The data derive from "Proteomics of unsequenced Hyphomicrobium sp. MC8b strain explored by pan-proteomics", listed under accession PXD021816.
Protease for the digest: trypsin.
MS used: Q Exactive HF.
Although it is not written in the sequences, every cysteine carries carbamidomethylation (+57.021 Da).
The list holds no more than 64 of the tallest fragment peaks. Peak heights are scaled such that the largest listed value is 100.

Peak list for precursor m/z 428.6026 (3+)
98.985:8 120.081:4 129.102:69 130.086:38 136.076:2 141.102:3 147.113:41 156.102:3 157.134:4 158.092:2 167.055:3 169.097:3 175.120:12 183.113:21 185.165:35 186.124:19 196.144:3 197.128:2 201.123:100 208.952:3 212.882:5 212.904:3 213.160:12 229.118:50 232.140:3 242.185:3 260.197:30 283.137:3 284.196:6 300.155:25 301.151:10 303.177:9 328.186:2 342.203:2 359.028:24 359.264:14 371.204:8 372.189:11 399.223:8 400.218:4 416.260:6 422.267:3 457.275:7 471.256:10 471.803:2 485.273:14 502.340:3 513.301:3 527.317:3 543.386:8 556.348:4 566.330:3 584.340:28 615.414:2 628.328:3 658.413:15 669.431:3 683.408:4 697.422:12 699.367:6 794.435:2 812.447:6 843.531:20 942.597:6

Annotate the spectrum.
- y1, 147.113
- y2, 260.197
- y3, 359.264
- y5, 543.386
- y6, 658.413
- y8, 843.531
- y8++, 422.267
- y9, 942.597
- y9++, 471.803
- b2, 229.118
- b3, 342.203
- b8, 812.447
- y1-H2O, 129.102
- y1-NH3, 130.086
- y2-H2O, 242.185
- b8-H2O, 794.435
- a2, 201.123
- int. LV-CO, 185.165
- int. GK, 186.124
- int. LV, 213.160
- int. AIV, 284.196
- int. DAI, 300.155
- int. GKD, 301.151
- int. DLV, 328.186
- int. GKDA, 372.189
- int. DAIV, 399.223
- int. VGKD, 400.218

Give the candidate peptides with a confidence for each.
- IDLVGKDAIVLK (confidence 99%)

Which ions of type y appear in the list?
y1, y2, y3, y5, y6, y8 and y9.

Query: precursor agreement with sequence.
The deviation from the calculated m/z of 428.6026 is -0.1 ppm.

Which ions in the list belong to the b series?
b2, b3 and b8.